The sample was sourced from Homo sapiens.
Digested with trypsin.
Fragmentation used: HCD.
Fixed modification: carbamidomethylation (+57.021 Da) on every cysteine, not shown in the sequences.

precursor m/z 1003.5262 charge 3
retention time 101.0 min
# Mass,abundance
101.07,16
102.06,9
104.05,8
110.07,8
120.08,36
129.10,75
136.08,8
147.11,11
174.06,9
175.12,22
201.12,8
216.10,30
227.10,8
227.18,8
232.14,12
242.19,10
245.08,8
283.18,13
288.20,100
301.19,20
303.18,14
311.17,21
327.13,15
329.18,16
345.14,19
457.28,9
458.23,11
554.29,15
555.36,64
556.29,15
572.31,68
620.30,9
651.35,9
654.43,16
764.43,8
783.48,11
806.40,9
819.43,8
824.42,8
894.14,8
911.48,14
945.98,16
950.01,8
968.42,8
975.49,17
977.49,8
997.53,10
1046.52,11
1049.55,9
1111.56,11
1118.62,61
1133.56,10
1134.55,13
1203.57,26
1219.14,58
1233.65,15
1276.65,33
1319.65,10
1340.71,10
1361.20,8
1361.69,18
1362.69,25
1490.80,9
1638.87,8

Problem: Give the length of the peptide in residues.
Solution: It has 26 residues.

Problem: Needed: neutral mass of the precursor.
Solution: Neutral mass = 3 × (m/z − 1.00728) = 3007.557 Da.

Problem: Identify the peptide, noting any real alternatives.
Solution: AGSLKDPEIAELFFKEDPEKLFTDLR (0.99)

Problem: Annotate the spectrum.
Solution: {"175.12": "y(1)+", "288.20": "y(2)+", "651.35": "y(5)+", "764.43": "y(6)+", "1118.62": "y(9)+", "1233.65": "y(10)+", "1362.69": "y(11)+", "1490.80": "y(12)+", "819.43": "y(13)++", "1049.55": "y(17)++", "1219.14": "y(20)++", "1276.65": "y(21)++", "1340.71": "y(22)++", "216.10": "b(3)+", "329.18": "b(4)+", "457.28": "b(5)+", "572.31": "b(6)+", "911.48": "b(9)+", "1111.56": "b(11)+", "556.29": "b(11)++", "945.98": "b(17)++", "1361.20": "b(24)++", "311.17": "b(4)-H2O+", "554.29": "b(6)-H2O+", "101.07": "a(2)+", "301.19": "a(4)+", "997.53": "parent-H2O+++", "201.12": "SL internal", "227.10": "PE internal", "242.19": "LK internal", "245.08": "ED internal", "102.06": "imm(E)", "120.08": "imm(F)", "1361.69": "b(24)++ isotope"}

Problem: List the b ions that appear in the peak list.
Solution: b3, b4, b5, b6, b9, b11, b17 and b24.

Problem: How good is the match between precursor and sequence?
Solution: We calculate m/z 1003.5254, so the error is +0.8 ppm.

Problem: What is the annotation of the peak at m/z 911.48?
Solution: m/z 911.48 = b(9)+; the first 9 residues (AGSLKDPEI), charge 1+.